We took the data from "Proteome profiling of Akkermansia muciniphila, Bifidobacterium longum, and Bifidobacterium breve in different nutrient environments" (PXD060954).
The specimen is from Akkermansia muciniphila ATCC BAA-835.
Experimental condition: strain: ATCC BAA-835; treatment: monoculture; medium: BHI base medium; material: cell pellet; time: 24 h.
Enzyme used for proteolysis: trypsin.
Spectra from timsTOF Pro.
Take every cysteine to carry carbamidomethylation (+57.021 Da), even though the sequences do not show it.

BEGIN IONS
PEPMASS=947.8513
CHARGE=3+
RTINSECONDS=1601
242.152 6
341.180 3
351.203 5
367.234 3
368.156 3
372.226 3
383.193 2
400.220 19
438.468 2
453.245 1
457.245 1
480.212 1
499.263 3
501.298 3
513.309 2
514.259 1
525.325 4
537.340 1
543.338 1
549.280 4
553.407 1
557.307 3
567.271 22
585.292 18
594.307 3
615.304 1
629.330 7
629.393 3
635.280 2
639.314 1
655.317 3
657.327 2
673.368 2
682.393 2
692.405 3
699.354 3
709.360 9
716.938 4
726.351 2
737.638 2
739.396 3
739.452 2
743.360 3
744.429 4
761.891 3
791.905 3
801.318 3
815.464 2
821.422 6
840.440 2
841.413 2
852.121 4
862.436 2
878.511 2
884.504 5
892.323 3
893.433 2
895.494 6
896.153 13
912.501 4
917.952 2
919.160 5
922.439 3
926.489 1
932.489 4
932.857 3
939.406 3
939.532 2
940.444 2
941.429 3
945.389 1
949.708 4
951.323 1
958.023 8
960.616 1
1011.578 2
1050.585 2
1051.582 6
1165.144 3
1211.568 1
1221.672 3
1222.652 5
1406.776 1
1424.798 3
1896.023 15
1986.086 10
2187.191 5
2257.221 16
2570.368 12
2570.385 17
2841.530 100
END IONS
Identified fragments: 501.30 y4 | 629.39 y5 | 744.43 y6 | 815.46 y7 | 709.36 y12++ | 958.02 y17++ | 1986.09 y18 | 2257.22 y21 | 1221.67 y23++ | 2570.39 y24 | 400.22 b4 | 514.26 b5 | 585.29 b6 | 743.36 b8 | 1424.80 b15 | 242.15 y4-H2O++ | 383.19 b4-NH3 | 639.31 b7-NH3 | 726.35 b8-NH3 | 1406.78 b15-H2O | 1896.02 b19-H2O | 2841.53 precursor | 341.18 int DKP
Putative IDs:
1) SALQNAASIAGLLLTTECVIADKPEKK	90%
PTMs: only the fixed ones; Formula: C123H213N33O41S; Precursor error: +0.1 ppm; Bonds covered: 12 of 26; Taxon: Akkermansia muciniphila; Precursor neutral mass: 2840.532 Da